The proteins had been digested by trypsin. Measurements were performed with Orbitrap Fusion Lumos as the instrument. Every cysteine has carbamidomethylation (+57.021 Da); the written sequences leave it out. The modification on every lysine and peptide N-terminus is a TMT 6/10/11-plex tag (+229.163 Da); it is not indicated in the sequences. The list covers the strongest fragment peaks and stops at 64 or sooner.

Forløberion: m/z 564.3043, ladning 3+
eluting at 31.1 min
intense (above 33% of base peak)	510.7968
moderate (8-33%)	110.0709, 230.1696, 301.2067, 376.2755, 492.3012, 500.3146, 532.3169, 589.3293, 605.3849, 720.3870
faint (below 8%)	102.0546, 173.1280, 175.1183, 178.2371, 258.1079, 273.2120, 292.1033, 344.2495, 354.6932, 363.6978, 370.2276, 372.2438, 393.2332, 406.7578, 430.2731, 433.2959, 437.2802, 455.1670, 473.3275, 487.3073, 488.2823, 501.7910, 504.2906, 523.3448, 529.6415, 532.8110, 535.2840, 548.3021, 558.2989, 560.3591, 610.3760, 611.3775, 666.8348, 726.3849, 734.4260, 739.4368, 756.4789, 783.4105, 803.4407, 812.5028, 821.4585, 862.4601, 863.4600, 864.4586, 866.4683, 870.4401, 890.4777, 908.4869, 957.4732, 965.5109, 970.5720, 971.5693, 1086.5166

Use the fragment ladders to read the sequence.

Precursor m/z 564.3043, charge 3+, neutral mass 1689.891 Da.

Here is the y series, read from the C-terminus and starting from water plus a proton (19.018):
y1 175.1183: +156.1005 = R
y 488.2823: +313.1640 = a gap, left open
y 589.3293: +101.0470 = T
y 726.3849: +137.0556 = H
y 783.4105: +57.0256 = G
y 870.4401: +87.0296 = S
y 957.4732: +87.0331 = S
y 1086.5166: +129.0434 = E
Between the last y ion and the whole peptide (MH+): 604.38 = a gap, left open

b-ion series, N-terminus onward, starting at 1.007 (a proton):
b1 393.2332: +392.2259 = Y with the terminal +229.16
b2 492.3012: +99.0680 = V
b3 605.3849: +113.0837 = L/I
b4 734.4260: +129.0411 = E
b5 821.4585: +87.0325 = S
b6 908.4869: +87.0284 = S
b7 965.5109: +57.0240 = G

Combined: YVLESSGHT[313.1640]R. These steps give only the mass of each gap. L is written for L/I.

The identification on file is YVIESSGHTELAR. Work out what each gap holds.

313.1640 Da is ELA, whose residues add up to 313.164.
Peptide mass: 1689.889 Da (calculated).

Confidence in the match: 0.99
Marked peaks:
102.0546,imm(E)
110.0709,imm(H)
175.1183,y1+
230.1696,tag ion
354.6932,y6-H2O++
363.6978,y6++
393.2332,b1+
488.2823,y4+
492.3012,b2+
558.2989,prec-H2O+++
589.3293,y5+
605.3849,b3+
666.8348,b10++
726.3849,y6+
734.4260,b4+
783.4105,y7+
803.4407,b5-H2O+
821.4585,b5+
870.4401,y8+
890.4777,b6-H2O+
908.4869,b6+
957.4732,y9+
965.5109,b7+
1086.5166,y10+